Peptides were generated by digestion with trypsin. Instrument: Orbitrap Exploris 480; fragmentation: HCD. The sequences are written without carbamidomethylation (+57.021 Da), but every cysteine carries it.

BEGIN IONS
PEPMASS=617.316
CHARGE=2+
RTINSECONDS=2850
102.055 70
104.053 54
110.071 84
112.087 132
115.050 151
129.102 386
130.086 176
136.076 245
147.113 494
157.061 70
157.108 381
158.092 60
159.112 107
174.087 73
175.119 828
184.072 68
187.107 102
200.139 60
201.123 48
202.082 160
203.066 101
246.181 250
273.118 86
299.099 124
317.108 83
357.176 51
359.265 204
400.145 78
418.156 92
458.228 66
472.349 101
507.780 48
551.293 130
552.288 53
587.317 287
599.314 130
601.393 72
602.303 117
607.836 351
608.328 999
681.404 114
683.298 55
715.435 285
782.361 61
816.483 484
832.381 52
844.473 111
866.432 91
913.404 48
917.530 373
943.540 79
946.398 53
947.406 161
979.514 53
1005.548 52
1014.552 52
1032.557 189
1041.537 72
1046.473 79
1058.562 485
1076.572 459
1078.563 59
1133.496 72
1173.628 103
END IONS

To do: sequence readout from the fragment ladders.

The precursor ion (m/z 617.316, charge 2+) has a neutral mass of 1232.617 Da.

The y-ion series, read from the C-terminus, with a start of 19.018 (water plus a proton):
y1 147.113: +128.095 = K
y2 246.181: +99.068 = V
y3 359.265: +113.084 = L/I
y4 472.349: +113.084 = L/I
y5 601.393: +129.044 = E
y6 715.435: +114.042 = N
y7 816.483: +101.048 = T
y8 917.530: +101.047 = T
y9 1032.557: +115.027 = D
Remainder from the last y ion to MH+: 201.07 = possibly N + S

b ladder from the N-terminus, baseline proton = 1.007:
b(n) 115.050: +114.043 = a gap consistent with N, or G + G
b(n) 202.082: +87.032 = S
b(n) 317.108: +115.026 = D
b(n) 418.156: +101.048 = T

Together the steps give (114.043 Da)SDTTNELLVK, with each open stretch written as its mass. Each L may be isoleucine.

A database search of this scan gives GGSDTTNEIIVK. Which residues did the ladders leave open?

The gap of 114.043 is GG, calculated 114.043.
The peptide's calculated mass is 1232.625 Da.

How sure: 90%
Matched peaks:
m/z 102.055: imm E
m/z 115.050: b2
m/z 129.102: y1-H2O
m/z 130.086: y1-NH3
m/z 147.113: y1
m/z 174.087: a3
m/z 184.072: b3-H2O
m/z 202.082: b3
m/z 246.181: y2
m/z 299.099: b4-H2O
m/z 317.108: b4
m/z 357.176: internal NEI
m/z 359.265: y3
m/z 400.145: b5-H2O
m/z 418.156: b5
m/z 472.349: y4
m/z 507.780: y9-H2O++
m/z 551.293: y10-H2O++
m/z 601.393: y5
m/z 715.435: y6
m/z 816.483: y7
m/z 917.530: y8
m/z 1014.552: y9-H2O
m/z 1032.557: y9